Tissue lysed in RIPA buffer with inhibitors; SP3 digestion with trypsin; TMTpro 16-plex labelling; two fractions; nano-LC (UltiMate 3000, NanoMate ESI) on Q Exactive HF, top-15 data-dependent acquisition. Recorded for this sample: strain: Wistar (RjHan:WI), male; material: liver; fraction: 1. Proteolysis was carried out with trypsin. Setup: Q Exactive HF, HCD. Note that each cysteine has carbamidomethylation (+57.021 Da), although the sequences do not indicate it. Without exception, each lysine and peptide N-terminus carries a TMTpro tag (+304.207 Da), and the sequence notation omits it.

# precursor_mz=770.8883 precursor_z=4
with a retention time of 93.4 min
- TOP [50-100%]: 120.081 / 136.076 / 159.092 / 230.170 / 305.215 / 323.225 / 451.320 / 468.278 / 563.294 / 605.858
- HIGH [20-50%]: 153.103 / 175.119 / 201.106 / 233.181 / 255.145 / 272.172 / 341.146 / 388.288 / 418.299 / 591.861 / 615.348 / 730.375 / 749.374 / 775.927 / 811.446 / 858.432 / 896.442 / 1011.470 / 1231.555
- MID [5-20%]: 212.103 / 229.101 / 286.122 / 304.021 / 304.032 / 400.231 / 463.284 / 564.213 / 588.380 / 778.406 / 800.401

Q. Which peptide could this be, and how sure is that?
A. GTWEKPGGEAPMGYDFWYQPR, probability 99%

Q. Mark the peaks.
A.
120.081	imm(F)
136.076	imm(Y)
159.092	imm(W)
175.119	y1
201.106	int(PM-CO)
212.103	int(PGG)
229.101	int(PM)
255.145	y2-NH3
272.172	y2
286.122	int(PMG)
305.215	cleaved tag
341.146	int(PGGE)
400.231	y3
463.284	b2
563.294	y4
564.213	int(PMGYD)
605.858	b5^2
749.374	y5
775.927	b9^2
778.406	b4
811.446	b10^2
896.442	y6
1011.470	y7
1231.555	y9

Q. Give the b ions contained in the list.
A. b2, b4, b5, b9 and b10.